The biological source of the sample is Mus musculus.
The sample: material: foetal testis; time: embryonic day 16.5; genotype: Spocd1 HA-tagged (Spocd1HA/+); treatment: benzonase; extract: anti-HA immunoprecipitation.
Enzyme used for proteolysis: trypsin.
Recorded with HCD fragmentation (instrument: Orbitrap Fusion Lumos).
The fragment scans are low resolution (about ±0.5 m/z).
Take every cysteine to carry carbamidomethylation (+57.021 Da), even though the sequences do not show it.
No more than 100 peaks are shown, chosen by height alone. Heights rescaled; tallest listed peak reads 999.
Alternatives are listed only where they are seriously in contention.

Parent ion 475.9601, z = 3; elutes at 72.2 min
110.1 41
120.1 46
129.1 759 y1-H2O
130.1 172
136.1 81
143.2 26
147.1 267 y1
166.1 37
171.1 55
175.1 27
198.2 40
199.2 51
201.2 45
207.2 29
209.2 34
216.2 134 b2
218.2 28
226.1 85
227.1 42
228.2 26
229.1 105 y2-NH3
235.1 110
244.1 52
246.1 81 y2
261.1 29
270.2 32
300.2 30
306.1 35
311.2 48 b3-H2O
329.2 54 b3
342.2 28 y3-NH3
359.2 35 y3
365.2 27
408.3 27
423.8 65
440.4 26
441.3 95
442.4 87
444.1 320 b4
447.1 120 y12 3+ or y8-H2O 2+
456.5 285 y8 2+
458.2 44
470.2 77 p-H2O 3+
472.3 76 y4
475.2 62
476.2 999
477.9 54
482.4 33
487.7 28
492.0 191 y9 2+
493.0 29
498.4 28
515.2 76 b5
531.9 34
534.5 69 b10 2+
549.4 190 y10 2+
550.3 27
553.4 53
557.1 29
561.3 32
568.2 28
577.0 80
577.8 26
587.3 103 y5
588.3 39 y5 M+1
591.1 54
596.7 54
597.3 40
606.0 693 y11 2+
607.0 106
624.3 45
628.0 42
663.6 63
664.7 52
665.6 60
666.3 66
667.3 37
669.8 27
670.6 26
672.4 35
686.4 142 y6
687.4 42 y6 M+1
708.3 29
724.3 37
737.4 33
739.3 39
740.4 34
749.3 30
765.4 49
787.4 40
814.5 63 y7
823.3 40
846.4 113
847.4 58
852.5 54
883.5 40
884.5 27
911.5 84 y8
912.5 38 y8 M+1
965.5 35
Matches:
- SKLDAPKVDLLVK, 99%
Calculated mass: 1424.8603 Da
Bonds covered: 11 of 12
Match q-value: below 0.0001
Taxon: Mus musculus
Observed mass: 1424.858 Da
Order not fixed by the main ion series: S1-K2